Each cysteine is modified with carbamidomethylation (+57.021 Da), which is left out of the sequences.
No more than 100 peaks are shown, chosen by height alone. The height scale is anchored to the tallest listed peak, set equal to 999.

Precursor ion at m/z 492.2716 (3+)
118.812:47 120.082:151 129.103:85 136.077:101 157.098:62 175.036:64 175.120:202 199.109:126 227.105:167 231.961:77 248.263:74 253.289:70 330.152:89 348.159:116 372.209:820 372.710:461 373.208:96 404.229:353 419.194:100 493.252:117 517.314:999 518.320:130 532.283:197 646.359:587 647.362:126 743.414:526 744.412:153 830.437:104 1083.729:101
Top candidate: APSYLLSPELTQR (near certain, 99%)
Modifications: none; Mass error: +6.9 ppm; Intensity explained: 84%; Bonds covered: 8 of 12; Source protein: Probable oxidoreductase PXDNL (PXDNL, A1KZ92); Measured neutral mass: 1473.793 Da; Residues whose order the peaks leave open: A1-Y4, T11-Q12
Peak labels:
  517.314 y4
  372.209 y6^2
  646.359 y5
  743.414 y6
  372.710 y6^2 M+1
  404.229 y3
  175.120 y1
  532.283 b5
  227.105 internal-PE
  744.412 y6 M+1
  518.320 y4 M+1
  199.109 internal-PE-CO
  647.362 y5 M+1
  348.159 internal-PSY
  830.437 y7
  136.077 Imm-Y
  419.194 b4

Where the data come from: The sample analysed here came from Homo sapiens. Protein cleavage by trypsin. Fragmentation was done with HCD.